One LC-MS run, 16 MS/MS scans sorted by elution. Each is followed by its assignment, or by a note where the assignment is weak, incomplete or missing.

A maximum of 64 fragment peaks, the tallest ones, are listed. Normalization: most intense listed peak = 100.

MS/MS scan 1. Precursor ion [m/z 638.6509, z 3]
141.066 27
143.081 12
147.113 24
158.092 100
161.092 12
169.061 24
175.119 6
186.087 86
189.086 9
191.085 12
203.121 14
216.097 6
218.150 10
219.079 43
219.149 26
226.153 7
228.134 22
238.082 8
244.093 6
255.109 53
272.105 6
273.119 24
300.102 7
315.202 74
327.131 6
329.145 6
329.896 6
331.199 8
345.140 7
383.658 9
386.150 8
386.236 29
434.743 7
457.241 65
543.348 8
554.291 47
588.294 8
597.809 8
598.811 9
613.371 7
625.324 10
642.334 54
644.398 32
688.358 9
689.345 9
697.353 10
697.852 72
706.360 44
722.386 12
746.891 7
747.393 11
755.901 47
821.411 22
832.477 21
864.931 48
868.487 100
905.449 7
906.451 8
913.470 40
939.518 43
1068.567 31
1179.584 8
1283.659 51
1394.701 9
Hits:
  NASMVQSQEAPKQEAPAK [99%]
Calculated mass: 1912.9313 Da; Explained intensity: 79%; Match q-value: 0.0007; From protein: Ribosome-binding protein 1 (Rrbp1, F1M853); Protein's organism: Rattus norvegicus; Neutral mass: 1912.931 Da
Ions assigned: 147.113 [y1] | 158.092 [a2] | 169.061 [b2-NH3] | 186.087 [b2] | 191.085 [internal-SM-CO] | 216.097 [internal-QS] | 218.150 [y2] | 219.079 [internal-SM] | 226.153 [internal-PK] | 228.134 [internal-VQ] | 255.109 [b3-H2O] | 273.119 [b3] | 315.202 [y3] | 327.131 [internal-SQE-H2O] | 329.145 [internal-QEA] | 345.140 [internal-SQE] | 386.150 [b4-H2O] | 386.236 [y4] | 434.743 [y8²⁺] | 457.241 [internal-KQEA] | 554.291 [internal-PKQEA] | 598.811 [y11²⁺] | 625.324 [y6-H2O] | 642.334 [y12²⁺] | 697.353 [y13-H2O²⁺] | 697.852 [y13-NH3²⁺] | 706.360 [y13²⁺] | 746.891 [y14-H2O²⁺] | 747.393 [y14-H2O²⁺ iso1] | 755.901 [y14²⁺] | 821.411 [y15²⁺] | 864.931 [y16²⁺] | 868.487 [y8] | 939.518 [y9] | 1068.567 [y10] | 1179.584 [y11-NH3] | 1283.659 [y12] | 1394.701 [y13-NH3]

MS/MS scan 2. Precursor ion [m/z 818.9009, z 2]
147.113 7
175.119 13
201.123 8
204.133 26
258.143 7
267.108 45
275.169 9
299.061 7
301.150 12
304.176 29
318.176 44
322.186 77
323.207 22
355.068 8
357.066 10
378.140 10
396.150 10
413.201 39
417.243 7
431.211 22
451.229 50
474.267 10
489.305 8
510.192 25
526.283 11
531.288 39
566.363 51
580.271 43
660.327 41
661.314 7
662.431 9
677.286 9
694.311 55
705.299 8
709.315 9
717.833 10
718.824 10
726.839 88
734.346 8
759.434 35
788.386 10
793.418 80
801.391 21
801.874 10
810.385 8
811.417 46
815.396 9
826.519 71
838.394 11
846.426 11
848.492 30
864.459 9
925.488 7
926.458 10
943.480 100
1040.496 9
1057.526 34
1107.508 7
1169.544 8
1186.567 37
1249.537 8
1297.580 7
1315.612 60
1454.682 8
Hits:
  AIHEENPSVEGGVNGK [99%]
Calculated mass: 1635.7853 Da; Explained intensity: 62%; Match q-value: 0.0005; From protein: DNA (cytosine-5)-methyltransferase 1 (Dnmt1, Q9Z330); Protein's organism: Rattus norvegicus; Neutral mass: 1635.787 Da
Ions assigned: 147.113 [y1] | 204.133 [y2] | 267.108 [internal-HE] | 301.150 [y3-NH3] | 304.176 [b3-H2O] | 318.176 [y3] | 322.186 [b3] | 378.140 [internal-HEE-H2O] | 396.150 [internal-HEE] | 413.201 [internal-PSVE] | 417.243 [y4] | 451.229 [b4] | 474.267 [y5] | 510.192 [internal-HEEN] | 531.288 [y6] | 580.271 [b5] | 660.327 [y7] | 677.286 [b6-NH3] | 694.311 [b6] | 717.833 [y14-H2O²⁺] | 726.839 [y14²⁺] | 810.385 [p-NH3²⁺] | 846.426 [y9] | 926.458 [y10-NH3] | 943.480 [y10] | 1040.496 [y11-NH3] | 1057.526 [y11] | 1169.544 [y12-NH3] | 1186.567 [y12] | 1315.612 [y13]

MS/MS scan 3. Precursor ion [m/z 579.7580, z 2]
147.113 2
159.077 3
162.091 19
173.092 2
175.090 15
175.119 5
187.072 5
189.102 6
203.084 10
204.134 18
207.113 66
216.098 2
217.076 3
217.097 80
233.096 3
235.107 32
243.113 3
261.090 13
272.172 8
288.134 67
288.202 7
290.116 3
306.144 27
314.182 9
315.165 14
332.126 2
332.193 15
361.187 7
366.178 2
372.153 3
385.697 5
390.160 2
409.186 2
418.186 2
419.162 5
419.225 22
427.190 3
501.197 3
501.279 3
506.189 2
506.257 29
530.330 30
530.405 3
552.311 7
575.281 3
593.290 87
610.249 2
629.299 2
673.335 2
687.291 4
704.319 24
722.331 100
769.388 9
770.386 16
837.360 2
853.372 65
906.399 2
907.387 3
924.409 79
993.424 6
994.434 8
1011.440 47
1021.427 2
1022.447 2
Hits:
  FSAMESSSQGK [99%]
Calculated mass: 1157.5023 Da; Explained intensity: 83%; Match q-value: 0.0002; From protein: Paternally-expressed gene 3 protein (Peg3, A0A8I5Y6D0); Protein's organism: Rattus norvegicus; Neutral mass: 1157.501 Da
Ions assigned: 147.113 [y1] | 159.077 [internal-SA] | 175.090 [internal-AM-CO] | 203.084 [internal-AM] | 204.134 [y2] | 207.113 [a2] | 216.098 [internal-SQ] | 217.097 [b2-H2O] | 233.096 [internal-ME-CO] | 235.107 [b2] | 261.090 [internal-ME] | 288.134 [b3-H2O] | 290.116 [internal-SAM] | 306.144 [b3] | 314.182 [y3-H2O] | 315.165 [y3-NH3] | 332.126 [internal-AME] | 332.193 [y3] | 390.160 [internal-SSSQ] | 418.186 [y8-H2O²⁺] | 419.162 [internal-SAME] | 419.225 [y4] | 427.190 [y8²⁺] | 506.257 [y5] | 575.281 [y6-H2O] | 593.290 [y6] | 704.319 [y7-H2O] | 722.331 [y7] | 853.372 [y8] | 906.399 [y9-H2O] | 907.387 [y9-NH3] | 924.409 [y9] | 993.424 [y10-H2O] | 1011.440 [y10]

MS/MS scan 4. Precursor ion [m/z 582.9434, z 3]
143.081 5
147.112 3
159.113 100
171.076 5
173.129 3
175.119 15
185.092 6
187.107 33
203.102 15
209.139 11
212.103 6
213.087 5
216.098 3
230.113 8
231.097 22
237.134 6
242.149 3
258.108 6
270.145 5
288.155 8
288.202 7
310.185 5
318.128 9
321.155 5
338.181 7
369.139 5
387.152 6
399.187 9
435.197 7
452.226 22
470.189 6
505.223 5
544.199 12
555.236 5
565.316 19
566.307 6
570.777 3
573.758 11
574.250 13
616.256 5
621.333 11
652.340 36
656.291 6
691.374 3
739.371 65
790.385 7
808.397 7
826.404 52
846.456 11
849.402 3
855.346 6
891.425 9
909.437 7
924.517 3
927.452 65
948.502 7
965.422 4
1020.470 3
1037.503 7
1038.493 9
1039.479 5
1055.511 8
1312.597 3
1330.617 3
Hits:
  SVTESSTQTSSSINYR [99%]
Calculated mass: 1745.8068 Da; Explained intensity: 69%; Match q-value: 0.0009; From protein: Paternally-expressed gene 3 protein (Peg3, A0A8I5Y6D0); Protein's organism: Rattus norvegicus; Neutral mass: 1745.808 Da
Ions assigned: 159.113 [a2] | 175.119 [y1] | 187.107 [b2] | 203.102 [internal-TE-CO] | 212.103 [internal-TQ-H2O] | 213.087 [internal-TE-H2O] | 230.113 [internal-TQ] | 231.097 [internal-TE] | 270.145 [b3-H2O] | 288.155 [b3] | 318.128 [internal-TES] | 321.155 [y2-NH3] | 338.181 [y2] | 399.187 [b4-H2O] | 435.197 [y3-NH3] | 452.226 [y3] | 652.340 [y5] | 739.371 [y6] | 808.397 [y7-H2O] | 826.404 [y7] | 909.437 [y8-H2O] | 927.452 [y8] | 1037.503 [y9-H2O] | 1038.493 [y9-NH3] | 1055.511 [y9] | 1330.617 [y12]

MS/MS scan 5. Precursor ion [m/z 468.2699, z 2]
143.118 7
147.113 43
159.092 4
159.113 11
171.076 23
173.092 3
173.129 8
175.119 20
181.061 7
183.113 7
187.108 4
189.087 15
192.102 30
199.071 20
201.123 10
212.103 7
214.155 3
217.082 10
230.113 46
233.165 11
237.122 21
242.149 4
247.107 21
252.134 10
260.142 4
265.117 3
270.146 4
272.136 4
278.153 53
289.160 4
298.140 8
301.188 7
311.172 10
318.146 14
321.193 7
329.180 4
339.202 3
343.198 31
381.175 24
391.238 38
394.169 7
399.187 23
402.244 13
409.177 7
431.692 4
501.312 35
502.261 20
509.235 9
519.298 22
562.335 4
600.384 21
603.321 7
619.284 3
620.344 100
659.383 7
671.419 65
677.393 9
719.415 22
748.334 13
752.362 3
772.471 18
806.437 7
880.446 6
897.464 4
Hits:
  YTAVVLNR [99%]
Calculated mass: 934.5236 Da; Explained intensity: 24%; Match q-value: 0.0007; From protein: Endoribonuclease Dicer (Dicer1, A6JER2); Protein's organism: Rattus norvegicus; Neutral mass: 934.525 Da
Ions assigned: 175.119 [y1] | 237.122 [a2] | 247.107 [b2-H2O] | 265.117 [b2] | 272.136 [y2-NH3] | 289.160 [y2] | 318.146 [b3-H2O] | 402.244 [y3] | 501.312 [y4] | 600.384 [y5] | 671.419 [y6] | 772.471 [y7]

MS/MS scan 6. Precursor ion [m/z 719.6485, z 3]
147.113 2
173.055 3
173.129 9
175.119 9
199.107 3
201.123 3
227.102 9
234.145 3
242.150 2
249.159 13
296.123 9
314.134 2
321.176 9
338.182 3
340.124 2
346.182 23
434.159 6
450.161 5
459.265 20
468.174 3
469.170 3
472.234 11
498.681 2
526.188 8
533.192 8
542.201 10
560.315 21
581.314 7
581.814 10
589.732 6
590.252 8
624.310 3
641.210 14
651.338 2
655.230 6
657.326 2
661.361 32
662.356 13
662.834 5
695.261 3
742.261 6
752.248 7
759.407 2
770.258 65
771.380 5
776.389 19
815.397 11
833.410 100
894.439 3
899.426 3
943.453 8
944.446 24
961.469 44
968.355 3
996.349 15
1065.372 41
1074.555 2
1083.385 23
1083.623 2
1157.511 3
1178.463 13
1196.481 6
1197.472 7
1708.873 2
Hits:
  DGESHDEPESLQGDTTLGNR [99%]
Calculated mass: 2155.9254 Da; Explained intensity: 82%; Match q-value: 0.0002; Neutral mass: 2155.924 Da
Ions assigned: 173.055 [b2] | 173.129 [internal-SL-CO] | 175.119 [y1] | 199.107 [internal-EP-CO] | 201.123 [internal-SL] | 227.102 [internal-EP] | 242.150 [internal-LQ] | 296.123 [internal-PES-H2O] | 314.134 [internal-PES] | 340.124 [internal-SHD] | 346.182 [y3] | 434.159 [b8²⁺] | 459.265 [y4] | 469.170 [internal-ESHD] | 472.234 [y9-H2O²⁺] | 498.681 [b9²⁺] | 526.188 [b5] | 533.192 [b10-H2O²⁺] | 542.201 [b10²⁺] | 560.315 [y5] | 589.732 [b11-H2O²⁺] | 641.210 [b6] | 661.361 [y6] | 742.261 [a7] | 752.248 [b7-H2O] | 770.258 [b7] | 776.389 [y7] | 815.397 [y8-H2O] | 833.410 [y8] | 943.453 [y9-H2O] | 944.446 [y9-NH3] | 961.469 [y9] | 968.355 [a9] | 996.349 [b9] | 1065.372 [b10-H2O] | 1074.555 [y10] | 1083.385 [b10] | 1178.463 [b11-H2O]

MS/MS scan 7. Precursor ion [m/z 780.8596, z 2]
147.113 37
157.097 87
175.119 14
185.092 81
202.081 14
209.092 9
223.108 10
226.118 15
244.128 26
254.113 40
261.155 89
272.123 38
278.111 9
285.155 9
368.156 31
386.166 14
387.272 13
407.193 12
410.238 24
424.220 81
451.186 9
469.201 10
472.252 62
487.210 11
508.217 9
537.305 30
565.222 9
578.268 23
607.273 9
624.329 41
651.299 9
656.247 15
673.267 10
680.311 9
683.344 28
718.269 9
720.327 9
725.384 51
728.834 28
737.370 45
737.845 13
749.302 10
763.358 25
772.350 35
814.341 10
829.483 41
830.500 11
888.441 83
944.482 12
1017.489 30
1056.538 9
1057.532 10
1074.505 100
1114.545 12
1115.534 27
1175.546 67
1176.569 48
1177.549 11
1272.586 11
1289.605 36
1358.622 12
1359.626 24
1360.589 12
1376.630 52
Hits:
  SPSNTGEYTSLYNK [99%]
Calculated mass: 1559.7104 Da; Explained intensity: 68%; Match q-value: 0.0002; Neutral mass: 1559.705 Da
Ions assigned: 147.113 [y1] | 157.097 [a2] | 185.092 [b2] | 202.081 [internal-SN] | 244.128 [a3] | 254.113 [b3-H2O] | 261.155 [y2] | 272.123 [b3] | 278.111 [internal-YN] | 368.156 [b4-H2O] | 386.166 [b4] | 407.193 [y3-NH3] | 424.220 [y3] | 469.201 [b5-H2O] | 487.210 [b5] | 537.305 [y4] | 624.329 [y5] | 656.247 [b7-NH3] | 673.267 [b7] | 680.311 [y12-NH3²⁺] | 725.384 [y6] | 728.834 [y13-NH3²⁺] | 772.350 [p-NH3²⁺] | 888.441 [y7] | 1017.489 [y8] | 1074.505 [y9] | 1175.546 [y10] | 1272.586 [y11-NH3] | 1289.605 [y11] | 1358.622 [y12-H2O] | 1359.626 [y12-NH3] | 1376.630 [y12]

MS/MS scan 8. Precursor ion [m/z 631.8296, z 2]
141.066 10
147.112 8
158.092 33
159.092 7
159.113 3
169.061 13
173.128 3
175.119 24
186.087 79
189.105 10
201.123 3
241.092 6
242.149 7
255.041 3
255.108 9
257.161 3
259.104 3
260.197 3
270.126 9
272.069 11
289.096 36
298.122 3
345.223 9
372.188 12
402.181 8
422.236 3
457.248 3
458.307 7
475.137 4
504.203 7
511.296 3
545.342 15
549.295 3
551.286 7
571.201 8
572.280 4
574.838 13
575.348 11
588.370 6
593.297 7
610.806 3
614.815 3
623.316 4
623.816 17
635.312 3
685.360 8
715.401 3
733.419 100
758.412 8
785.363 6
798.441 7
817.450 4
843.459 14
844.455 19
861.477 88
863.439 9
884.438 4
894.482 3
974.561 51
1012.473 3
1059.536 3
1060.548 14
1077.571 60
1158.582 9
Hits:
  NACLQTSSLAVR [99%]
Calculated mass: 1261.6449 Da; Explained intensity: 70%; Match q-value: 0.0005; Neutral mass: 1261.645 Da
Ions assigned: 158.092 [a2] | 169.061 [b2-NH3] | 173.128 [internal-SL-CO] | 175.119 [y1] | 186.087 [b2] | 201.123 [internal-SL] | 242.149 [internal-LQ] | 257.161 [y2-NH3] | 272.069 [b3-NH3] | 289.096 [b3] | 345.223 [y3] | 402.181 [b4] | 422.236 [y8-H2O²⁺] | 458.307 [y4] | 545.342 [y5] | 623.316 [p-NH3²⁺] | 733.419 [y7] | 843.459 [y8-H2O] | 844.455 [y8-NH3] | 861.477 [y8] | 974.561 [y9] | 1060.548 [y10-NH3] | 1077.571 [y10]

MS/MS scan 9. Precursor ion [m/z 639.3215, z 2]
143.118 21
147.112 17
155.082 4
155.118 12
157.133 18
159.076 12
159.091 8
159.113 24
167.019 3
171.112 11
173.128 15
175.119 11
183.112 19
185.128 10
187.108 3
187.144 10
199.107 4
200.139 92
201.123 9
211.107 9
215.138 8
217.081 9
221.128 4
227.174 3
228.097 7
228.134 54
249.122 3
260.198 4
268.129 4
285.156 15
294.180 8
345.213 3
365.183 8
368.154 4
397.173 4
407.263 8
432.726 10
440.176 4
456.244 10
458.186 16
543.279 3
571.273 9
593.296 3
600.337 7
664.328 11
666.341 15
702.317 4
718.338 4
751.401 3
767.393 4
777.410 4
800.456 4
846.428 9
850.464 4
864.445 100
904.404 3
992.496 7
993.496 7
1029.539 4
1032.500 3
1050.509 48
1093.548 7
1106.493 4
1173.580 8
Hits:
  NLGEPTSGDLFK [99%]
Calculated mass: 1276.6299 Da; Explained intensity: 60%; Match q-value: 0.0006; Neutral mass: 1276.628 Da
Ions assigned: 143.118 [internal-LG-CO] | 147.112 [y1] | 171.112 [internal-LG] | 199.107 [internal-PT] | 200.139 [a2] | 211.107 [b2-NH3] | 228.134 [b2] | 268.129 [b3-NH3] | 285.156 [b3] | 294.180 [y2] | 397.173 [b4-NH3] | 407.263 [y3] | 432.726 [y8²⁺] | 458.186 [internal-PTSGD] | 571.273 [internal-PTSGDL] | 666.341 [y6] | 767.393 [y7] | 846.428 [y8-H2O] | 864.445 [y8] | 993.496 [y9] | 1032.500 [y10-H2O] | 1050.509 [y10]

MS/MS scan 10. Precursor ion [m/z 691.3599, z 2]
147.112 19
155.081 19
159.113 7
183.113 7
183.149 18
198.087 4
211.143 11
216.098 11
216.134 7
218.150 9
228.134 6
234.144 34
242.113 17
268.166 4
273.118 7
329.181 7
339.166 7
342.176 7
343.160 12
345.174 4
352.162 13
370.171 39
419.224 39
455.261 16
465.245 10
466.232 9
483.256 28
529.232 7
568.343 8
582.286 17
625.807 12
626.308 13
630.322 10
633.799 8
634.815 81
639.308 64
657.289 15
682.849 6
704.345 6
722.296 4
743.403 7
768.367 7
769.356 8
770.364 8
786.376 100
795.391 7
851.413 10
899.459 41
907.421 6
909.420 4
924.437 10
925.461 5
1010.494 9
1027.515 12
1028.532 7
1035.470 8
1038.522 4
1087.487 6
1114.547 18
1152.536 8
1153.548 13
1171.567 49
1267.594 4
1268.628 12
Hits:
  LPGSQIFGYGQSK [99%]
Calculated mass: 1380.7038 Da; Explained intensity: 78%; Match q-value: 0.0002; From protein: RNA binding motif protein 6 (Rbm6, A0A8I6A326); Protein's organism: Rattus norvegicus; Neutral mass: 1380.705 Da
Ions assigned: 147.112 [y1] | 155.081 [internal-PG] | 183.149 [a2] | 198.087 [internal-SQ-H2O] | 211.143 [b2] | 216.098 [internal-SQ] | 216.134 [y2-H2O] | 234.144 [y2] | 242.113 [internal-PGS] | 268.166 [b3] | 273.118 [internal-GSQ] | 329.181 [internal-SQI] | 345.174 [y3-NH3] | 370.171 [internal-PGSQ] | 419.224 [y4] | 455.261 [a5] | 465.245 [b5-H2O] | 466.232 [b5-NH3] | 483.256 [b5] | 582.286 [y5] | 625.807 [y12-H2O²⁺] | 626.308 [y12-H2O²⁺ iso1] | 630.322 [internal-PGSQIF] | 634.815 [y12²⁺] | 639.308 [y6] | 682.849 [p-NH3²⁺] | 743.403 [b7] | 768.367 [y7-H2O] | 769.356 [y7-NH3] | 786.376 [y7] | 899.459 [y8] | 1010.494 [y9-NH3] | 1027.515 [y9] | 1114.547 [y10] | 1171.567 [y11] | 1268.628 [y12]

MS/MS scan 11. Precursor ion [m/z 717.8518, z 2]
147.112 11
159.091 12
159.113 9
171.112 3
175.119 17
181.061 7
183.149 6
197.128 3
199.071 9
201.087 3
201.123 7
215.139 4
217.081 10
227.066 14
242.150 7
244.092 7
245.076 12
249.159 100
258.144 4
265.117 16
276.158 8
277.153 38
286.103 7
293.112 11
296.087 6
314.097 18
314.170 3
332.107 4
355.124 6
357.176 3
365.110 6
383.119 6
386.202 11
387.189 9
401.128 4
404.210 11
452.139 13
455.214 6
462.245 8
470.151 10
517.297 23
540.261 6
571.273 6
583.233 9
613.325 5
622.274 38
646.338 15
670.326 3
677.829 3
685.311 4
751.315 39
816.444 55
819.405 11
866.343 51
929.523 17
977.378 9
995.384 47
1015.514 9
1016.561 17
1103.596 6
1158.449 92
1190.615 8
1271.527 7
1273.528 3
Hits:
  EDSSSLVAELQEK [99%]
Calculated mass: 1433.6886 Da; Explained intensity: 28%; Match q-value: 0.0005; From protein: RB1-inducible coiled-coil protein 1 (Rb1cc1, D3ZHK4); Protein's organism: Rattus norvegicus; Neutral mass: 1433.689 Da
Ions assigned: 147.112 [y1] | 217.081 [a2] | 227.066 [b2-H2O] | 245.076 [b2] | 258.144 [y2-H2O] | 276.158 [y2] | 314.097 [b3-H2O] | 314.170 [internal-AEL] | 332.107 [b3] | 386.202 [y3-H2O] | 387.189 [y3-NH3] | 401.128 [b4-H2O] | 404.210 [y3] | 517.297 [y4] | 646.338 [y5] | 816.444 [y7] | 929.523 [y8] | 1016.561 [y9] | 1103.596 [y10] | 1190.615 [y11]
Probable co-eluting peptide: YLYEDEGCWTR [z=2] - 175.119 [y1] | 277.153 [b2] | 462.245 [y3] | 622.274 [y5] | 751.315 [y6] | 866.343 [y7] | 995.384 [y8] | 1158.449 [y9] | 1271.527 [y10]

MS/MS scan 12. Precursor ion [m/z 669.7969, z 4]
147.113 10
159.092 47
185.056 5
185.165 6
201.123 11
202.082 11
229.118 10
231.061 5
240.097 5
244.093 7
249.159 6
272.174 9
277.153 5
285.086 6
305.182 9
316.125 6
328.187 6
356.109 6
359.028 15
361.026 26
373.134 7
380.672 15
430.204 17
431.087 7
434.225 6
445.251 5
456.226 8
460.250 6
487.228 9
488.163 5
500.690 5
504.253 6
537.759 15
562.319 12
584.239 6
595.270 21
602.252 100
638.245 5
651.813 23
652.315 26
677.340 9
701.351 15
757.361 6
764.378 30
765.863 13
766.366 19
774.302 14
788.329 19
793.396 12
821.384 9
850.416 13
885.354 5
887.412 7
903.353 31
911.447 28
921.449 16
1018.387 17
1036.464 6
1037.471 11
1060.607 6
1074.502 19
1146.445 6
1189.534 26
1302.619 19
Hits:
  GRTDGDWDDQEVLDYFSDKESAK [99%]
Calculated mass: 2675.1623 Da; Explained intensity: 74%; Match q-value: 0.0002; Neutral mass: 2675.158 Da
Ions assigned: 147.113 [y1] | 159.092 [Imm-W] | 201.123 [y2-NH3] | 229.118 [internal-EV] | 231.061 [internal-DD] | 244.093 [internal-DQ] | 305.182 [y3] | 328.187 [internal-VLD] | 373.134 [internal-DQE] | 430.204 [b4] | 434.225 [y4] | 456.226 [y8²⁺] | 487.228 [b5] | 488.163 [internal-DDQE] | 500.690 [b9-H2O²⁺] | 537.759 [y9²⁺] | 562.319 [y5] | 584.239 [b6-H2O] | 595.270 [y10²⁺] | 602.252 [b6] | 638.245 [b11²⁺] | 651.813 [y11²⁺] | 652.315 [y11²⁺ iso1] | 677.340 [y6] | 701.351 [y12²⁺] | 757.361 [y13-NH3²⁺] | 764.378 [y7] | 765.863 [y13²⁺] | 766.366 [y13²⁺ iso1] | 788.329 [b7] | 821.384 [y14-NH3²⁺] | 885.354 [b8-H2O] | 887.412 [y15²⁺] | 903.353 [b8] | 911.447 [y8] | 1018.387 [b9] | 1074.502 [y9] | 1146.445 [b10] | 1189.534 [y10] | 1302.619 [y11]

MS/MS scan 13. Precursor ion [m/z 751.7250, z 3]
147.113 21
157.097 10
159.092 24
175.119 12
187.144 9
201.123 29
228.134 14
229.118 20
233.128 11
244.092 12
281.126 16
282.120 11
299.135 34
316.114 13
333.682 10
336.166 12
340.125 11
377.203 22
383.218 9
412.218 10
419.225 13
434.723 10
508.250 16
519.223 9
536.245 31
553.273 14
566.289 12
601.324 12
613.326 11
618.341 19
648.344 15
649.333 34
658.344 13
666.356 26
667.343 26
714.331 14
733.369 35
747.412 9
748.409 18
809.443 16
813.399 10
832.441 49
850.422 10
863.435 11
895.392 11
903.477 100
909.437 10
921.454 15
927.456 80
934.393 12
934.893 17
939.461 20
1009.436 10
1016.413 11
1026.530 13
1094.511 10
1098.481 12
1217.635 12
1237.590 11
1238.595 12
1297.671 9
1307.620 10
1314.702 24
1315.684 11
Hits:
  QGNGPVLVCAPSNIAVDQLTEK [99%]
Calculated mass: 2252.1471 Da; Explained intensity: 53%; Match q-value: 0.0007; From protein: Regulator of nonsense transcripts 1 (Upf1, A0A0U1RS25); Protein's organism: Rattus norvegicus; Neutral mass: 2252.153 Da
Ions assigned: 147.113 [y1] | 228.134 [internal-NI] | 244.092 [internal-DQ] | 281.126 [internal-PSN-H2O] | 282.120 [b3-H2O] | 299.135 [internal-PSN] | 340.125 [b4-NH3] | 377.203 [y3] | 412.218 [internal-PSNI] | 536.245 [b6-NH3] | 553.273 [b6] | 601.324 [y5-NH3] | 618.341 [y5] | 648.344 [b7-H2O] | 649.333 [b7-NH3] | 666.356 [b7] | 733.369 [y6] | 747.412 [b8-H2O] | 832.441 [y7] | 850.422 [b9-H2O] | 903.477 [y8] | 921.454 [b10-H2O] | 939.461 [b10] | 1217.635 [y11] | 1237.590 [b13] | 1238.595 [b13 iso1] | 1297.671 [y12-NH3] | 1314.702 [y12]

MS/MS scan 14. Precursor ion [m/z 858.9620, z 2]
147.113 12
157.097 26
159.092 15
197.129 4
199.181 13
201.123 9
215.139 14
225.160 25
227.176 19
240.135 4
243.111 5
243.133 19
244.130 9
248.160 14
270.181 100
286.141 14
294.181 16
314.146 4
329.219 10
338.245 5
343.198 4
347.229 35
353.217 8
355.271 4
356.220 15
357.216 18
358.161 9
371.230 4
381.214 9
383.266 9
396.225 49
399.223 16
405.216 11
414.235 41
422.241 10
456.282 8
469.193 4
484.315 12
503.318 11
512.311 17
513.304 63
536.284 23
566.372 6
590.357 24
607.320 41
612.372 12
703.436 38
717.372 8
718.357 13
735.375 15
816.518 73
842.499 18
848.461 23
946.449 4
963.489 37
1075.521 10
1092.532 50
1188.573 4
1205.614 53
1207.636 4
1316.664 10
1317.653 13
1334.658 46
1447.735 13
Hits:
  GVLLEIEDLQANQFK [99%]
Calculated mass: 1715.9094 Da; Explained intensity: 51%; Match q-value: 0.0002; From protein: IQ motif containing GTPase activating protein 1 (Iqgap1, A0A8I6AJK7); Protein's organism: Rattus norvegicus; Neutral mass: 1715.909 Da
Ions assigned: 147.113 [y1] | 157.097 [b2] | 199.181 [internal-LL-CO] | 215.139 [internal-LE-CO] | 227.176 [internal-LL] | 243.133 [internal-LE] | 270.181 [b3] | 294.181 [y2] | 314.146 [internal-QAN] | 355.271 [a4] | 356.220 [internal-LLE] | 358.161 [internal-IED] | 383.266 [b4] | 405.216 [y3-NH3] | 422.241 [y3] | 484.315 [a5] | 512.311 [b5] | 536.284 [y4] | 607.320 [y5] | 718.357 [y6-NH3] | 735.375 [y6] | 848.461 [y7] | 963.489 [y8] | 1092.532 [y9] | 1205.614 [y10] | 1334.658 [y11] | 1447.735 [y12]

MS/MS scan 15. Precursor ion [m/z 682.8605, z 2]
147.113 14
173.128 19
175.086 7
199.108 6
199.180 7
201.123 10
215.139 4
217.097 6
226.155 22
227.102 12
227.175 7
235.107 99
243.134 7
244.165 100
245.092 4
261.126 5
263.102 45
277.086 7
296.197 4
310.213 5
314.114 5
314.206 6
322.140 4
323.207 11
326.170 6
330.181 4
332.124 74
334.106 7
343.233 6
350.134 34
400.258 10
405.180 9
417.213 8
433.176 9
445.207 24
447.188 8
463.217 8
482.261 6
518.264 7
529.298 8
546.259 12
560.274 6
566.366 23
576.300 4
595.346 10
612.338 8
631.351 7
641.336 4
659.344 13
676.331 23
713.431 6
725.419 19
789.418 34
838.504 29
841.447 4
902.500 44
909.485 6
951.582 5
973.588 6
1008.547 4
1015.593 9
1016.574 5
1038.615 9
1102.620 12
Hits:
  DFSILLM[Oxidation]EGVPK [99%]
Calculated mass: 1363.7057 Da; Explained intensity: 78%; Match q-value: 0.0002; From protein: Proton-coupled zinc antiporter SLC30A8 (Slc30a8, P0CE46); Protein's organism: Rattus norvegicus; Neutral mass: 1363.706 Da
Ions assigned: 147.113 [y1] | 173.128 [internal-SI-CO] | 199.180 [internal-IL-CO] | 201.123 [internal-SI] | 226.155 [y2-H2O] | 227.175 [internal-IL] | 235.107 [a2] | 244.165 [y2] | 245.092 [b2-H2O] | 261.126 [internal-LM[Oxidation]] | 263.102 [b2] | 277.086 [internal-M[Oxidation]E] | 296.197 [internal-SIL-H2O] | 314.206 [internal-SIL] | 322.140 [a3] | 332.124 [b3-H2O] | 334.106 [internal-M[Oxidation]EG] | 343.233 [y3] | 350.134 [b3] | 400.258 [y4] | 433.176 [internal-M[Oxidation]EGV] | 445.207 [b4-H2O] | 447.188 [internal-LM[Oxidation]EG] | 463.217 [b4] | 529.298 [y5] | 576.300 [b5] | 612.338 [y6-CH4SO] | 676.331 [y6] | 725.419 [y7-CH4SO] | 789.418 [y7] | 838.504 [y8-CH4SO] | 902.500 [y8] | 951.582 [y9-CH4SO] | 1015.593 [y9] | 1038.615 [y10-CH4SO] | 1102.620 [y10]

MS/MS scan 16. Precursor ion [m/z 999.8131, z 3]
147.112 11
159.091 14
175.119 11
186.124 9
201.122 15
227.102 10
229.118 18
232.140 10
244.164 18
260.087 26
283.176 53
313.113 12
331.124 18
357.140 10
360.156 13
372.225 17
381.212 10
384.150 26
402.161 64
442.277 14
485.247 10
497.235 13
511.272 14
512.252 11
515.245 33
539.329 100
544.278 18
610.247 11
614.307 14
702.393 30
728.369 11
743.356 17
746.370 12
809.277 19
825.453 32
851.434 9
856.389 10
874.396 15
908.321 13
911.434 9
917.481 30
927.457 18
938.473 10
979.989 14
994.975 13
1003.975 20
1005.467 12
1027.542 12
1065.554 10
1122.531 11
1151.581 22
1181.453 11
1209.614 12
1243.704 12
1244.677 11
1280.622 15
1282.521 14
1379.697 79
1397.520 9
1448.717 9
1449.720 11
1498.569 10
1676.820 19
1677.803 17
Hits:
  SGDAAIVEMVP[Oxidation]GKPM[Oxidation]CVESFSQYPPLGR [55%]
  SGDAAIVEM[Oxidation]VPGKPM[Oxidation]CVESFSQYPPLGR [40%]
Same sequence; the site is what is uncertain.
Neutral mass: 2996.417 Da
Ions assigned for the first candidate: 175.119 [y1] | 186.124 [internal-GK] | 201.122 [internal-VE-CO] | 229.118 [internal-VE] | 232.140 [y2] | 260.087 [b3] | 283.176 [internal-GKP] | 313.113 [b4-H2O] | 331.124 [b4] | 360.156 [internal-VEM] | 384.150 [b5-H2O] | 402.161 [b5] | 442.277 [y4] | 497.235 [b6-H2O] | 515.245 [b6] | 539.329 [y5] | 702.393 [y6] | 743.356 [b8] | 856.389 [b9-H2O] | 874.396 [b9] | 917.481 [y8] | 1003.975 [y18-H2O²⁺] | 1151.581 [y10] | 1280.622 [y11] | 1379.697 [y12]

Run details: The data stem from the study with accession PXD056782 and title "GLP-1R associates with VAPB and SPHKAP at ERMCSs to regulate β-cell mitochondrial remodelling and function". Sample organism: Rattus norvegicus. Digestion: trypsin. Setup: Q Exactive, HCD.